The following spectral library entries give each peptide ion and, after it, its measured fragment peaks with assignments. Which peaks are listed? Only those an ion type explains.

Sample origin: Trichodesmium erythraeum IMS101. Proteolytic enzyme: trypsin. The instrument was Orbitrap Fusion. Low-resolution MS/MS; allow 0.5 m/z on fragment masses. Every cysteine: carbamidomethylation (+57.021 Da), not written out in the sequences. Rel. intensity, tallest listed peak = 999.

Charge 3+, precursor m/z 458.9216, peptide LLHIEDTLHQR
158.09 152 y1-NH3
175.19 424 y1
199.21 343 a2
220.58 319 y3^2
286.18 129 y2-NH3
303.23 320 y2
361.20 109 b6^2
364.25 270 b3
385.21 144 y6^2
423.24 163 y3-NH3
440.22 999 y3
449.67 153 y7^2
506.20 162 y8^2
553.35 246 y4
574.78 117 y9^2
654.35 333 y5
655.35 146 y5+i
721.38 106 b6
769.36 243 y6
770.38 153 y6+i
898.41 659 y7
899.42 229 y7+i
1011.46 230 y8
Match confidence: 99%